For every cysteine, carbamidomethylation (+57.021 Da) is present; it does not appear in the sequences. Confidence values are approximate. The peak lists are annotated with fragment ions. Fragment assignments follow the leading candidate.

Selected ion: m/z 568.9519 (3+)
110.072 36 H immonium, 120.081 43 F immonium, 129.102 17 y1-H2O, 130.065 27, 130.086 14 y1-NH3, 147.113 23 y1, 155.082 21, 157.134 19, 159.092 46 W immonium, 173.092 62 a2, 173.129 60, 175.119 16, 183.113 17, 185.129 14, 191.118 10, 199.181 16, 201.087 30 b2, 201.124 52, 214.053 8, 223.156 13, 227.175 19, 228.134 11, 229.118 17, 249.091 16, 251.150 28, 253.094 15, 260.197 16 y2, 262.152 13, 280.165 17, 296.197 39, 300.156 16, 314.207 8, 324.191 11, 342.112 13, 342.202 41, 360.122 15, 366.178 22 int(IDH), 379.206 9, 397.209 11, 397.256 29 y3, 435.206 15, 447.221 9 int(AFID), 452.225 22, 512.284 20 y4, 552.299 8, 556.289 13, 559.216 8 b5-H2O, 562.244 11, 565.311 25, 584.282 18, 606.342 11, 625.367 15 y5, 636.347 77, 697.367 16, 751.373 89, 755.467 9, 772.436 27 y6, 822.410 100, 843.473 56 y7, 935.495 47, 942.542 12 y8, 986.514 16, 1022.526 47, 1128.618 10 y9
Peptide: AEQTM[+15.9949]WVAFIDHLK
Confidence: 99%
Calculated monoisotopic mass: 1703.8341 Da
Error: -0.2 ppm
Matched intensity: 31%
Backbone bonds with an ion: 10 of 13
Observed mass: 1703.834 Da

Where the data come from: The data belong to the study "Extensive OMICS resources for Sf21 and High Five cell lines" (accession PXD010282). Species in the dataset: Spodoptera frugiperda and Trichoplusia ni. Sample details: strain: Sf21; material: cells; extract: tryptic peptides, high pH reversed-phase prefractionated; method: MaxQuant Andromeda peak list, HCD FTMS. Protease used: trypsin. These are deconvoluted peaks, so an ion of higher charge, the precursor included, can appear at its 1+ m/z.